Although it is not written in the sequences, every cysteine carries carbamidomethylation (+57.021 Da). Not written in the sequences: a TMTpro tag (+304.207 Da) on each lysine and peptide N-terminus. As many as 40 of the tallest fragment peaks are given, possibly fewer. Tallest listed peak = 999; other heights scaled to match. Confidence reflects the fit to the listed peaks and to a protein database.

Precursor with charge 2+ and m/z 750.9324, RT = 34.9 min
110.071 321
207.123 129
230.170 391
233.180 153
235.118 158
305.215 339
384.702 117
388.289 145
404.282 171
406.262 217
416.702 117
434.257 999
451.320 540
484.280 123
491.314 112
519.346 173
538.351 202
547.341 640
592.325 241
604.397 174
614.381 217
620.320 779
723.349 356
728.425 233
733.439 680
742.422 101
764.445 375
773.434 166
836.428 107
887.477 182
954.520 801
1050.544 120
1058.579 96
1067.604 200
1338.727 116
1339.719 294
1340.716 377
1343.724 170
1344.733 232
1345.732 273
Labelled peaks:
- 305.22: intact tag
- 406.26: a(1)
- 434.26: b(1)
- 451.32: y(1)
- 519.35: a(2)
- 547.34: b(2)
- 614.38: y(2)
- 728.43: y(3)
- 742.42: p-17^2+
- 773.43: b(4)
- 887.48: b(5)
- 954.52: y(5)
- 1050.54: b(6)
- 1067.60: y(6)
Candidate: ELPENYK
Estimated confidence: 99%
Other candidates: none close
Precursor mass error: +1.4 ppm | Explained intensity: 43% | From protein: Nucleoside diphosphate-linked moiety X motif 6 (NUDT6, P53370) | Position in protein: 304-310 | Observed mass: 1499.850 Da

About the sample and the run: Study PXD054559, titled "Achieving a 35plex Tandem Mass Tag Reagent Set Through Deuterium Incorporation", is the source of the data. The sample is from Homo sapiens. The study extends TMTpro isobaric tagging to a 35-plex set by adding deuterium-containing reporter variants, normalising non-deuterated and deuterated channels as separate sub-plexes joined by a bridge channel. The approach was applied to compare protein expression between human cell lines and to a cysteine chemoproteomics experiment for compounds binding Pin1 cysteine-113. Peptides were produced with trypsin as the protease. Fragment ions were generated by HCD.